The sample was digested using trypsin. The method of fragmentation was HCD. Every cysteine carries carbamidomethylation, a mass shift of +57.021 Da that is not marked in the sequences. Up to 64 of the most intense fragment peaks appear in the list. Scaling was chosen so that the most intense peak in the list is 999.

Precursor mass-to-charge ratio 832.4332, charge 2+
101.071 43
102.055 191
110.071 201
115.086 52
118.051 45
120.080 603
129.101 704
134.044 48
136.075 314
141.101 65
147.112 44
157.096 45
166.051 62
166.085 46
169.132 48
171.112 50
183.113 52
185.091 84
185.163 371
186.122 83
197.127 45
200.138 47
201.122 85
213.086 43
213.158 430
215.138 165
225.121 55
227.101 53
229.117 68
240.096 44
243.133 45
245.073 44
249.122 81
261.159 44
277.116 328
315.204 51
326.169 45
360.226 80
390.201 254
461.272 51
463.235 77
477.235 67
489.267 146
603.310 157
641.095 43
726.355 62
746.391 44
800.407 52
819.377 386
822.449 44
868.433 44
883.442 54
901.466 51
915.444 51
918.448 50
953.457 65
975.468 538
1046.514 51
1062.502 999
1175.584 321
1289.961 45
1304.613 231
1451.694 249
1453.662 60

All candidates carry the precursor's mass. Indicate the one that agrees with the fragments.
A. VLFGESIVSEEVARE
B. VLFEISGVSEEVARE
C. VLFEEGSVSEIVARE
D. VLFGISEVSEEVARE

B, which is VLFEISGVSEEVARE.

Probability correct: 0.99
Fragment annotation:
y5	603.310
y7	819.377
y8	918.448
y9	975.468
y10	1062.502
y11	1175.584
y12	1304.613
y13	1451.694
y13^2	726.355
b2	213.158
b3	360.226
b4	489.267
a2	185.163
a4	461.272
internal GV-28	129.101
internal GV	157.096
internal VA	171.112
internal IS-18	183.113
internal IS	201.122
internal EI-28	215.138
internal EI-18	225.121
internal EV	229.117
internal EI	243.133
internal FE-28	249.122
internal LF	261.159
internal FE	277.116
internal LFE	390.201
internal FEIS	477.235
immonium E	102.055
immonium F	120.080